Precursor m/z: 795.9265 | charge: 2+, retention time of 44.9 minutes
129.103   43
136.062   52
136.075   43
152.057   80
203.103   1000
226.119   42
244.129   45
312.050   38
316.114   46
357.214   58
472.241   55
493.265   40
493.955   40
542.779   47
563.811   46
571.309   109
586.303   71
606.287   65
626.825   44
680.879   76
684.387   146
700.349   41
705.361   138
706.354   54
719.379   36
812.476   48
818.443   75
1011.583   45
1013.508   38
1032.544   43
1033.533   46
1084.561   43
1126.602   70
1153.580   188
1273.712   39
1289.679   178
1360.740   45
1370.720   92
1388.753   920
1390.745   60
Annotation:
y2 +PS: 203.103
b2 +DK: 244.129
b3 +I: 357.214
b4 +D: 472.241
b5 +V: 571.309
b6 +I: 684.387
b7 +K: 812.476
b9 +QA: 1011.583
b10 +D: 1126.602
b10 2+: 563.811
b11 +Y: 1289.679
b12 +V: 1388.753
b2-H2O: 226.119
b12-H2O: 1370.720
a12: 1360.740
imm(Y): 136.075
Peptide: DKIDVIKQADYVPS
How sure: 0.99
Theoretical neutral mass: 1589.8301 Da
Intensity explained: 67%
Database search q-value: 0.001
Protein: Guanine nucleotide-binding protein G(s) subunit alpha isoforms short (GNAS, P63092)
Neutral mass: 1589.838 Da
Residues whose order the peaks leave open: D1-K2, Q8-A9, P13-S14

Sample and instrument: The sample derives from Homo sapiens. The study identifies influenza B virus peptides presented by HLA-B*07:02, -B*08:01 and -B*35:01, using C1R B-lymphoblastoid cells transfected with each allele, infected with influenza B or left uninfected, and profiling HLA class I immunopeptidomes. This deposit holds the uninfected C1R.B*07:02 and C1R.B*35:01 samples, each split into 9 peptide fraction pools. Experimental condition: strain: C1R.B*35:01; material: B-lymphoblastoid cells; genotype: transfected with HLA-B*35:01; treatment: uninfected; extract: HLA class I peptides immunopurified with W6/32 antibody; fraction: pool 6. No protease was used to prepare these peptides. Instrument for these spectra: Q Exactive.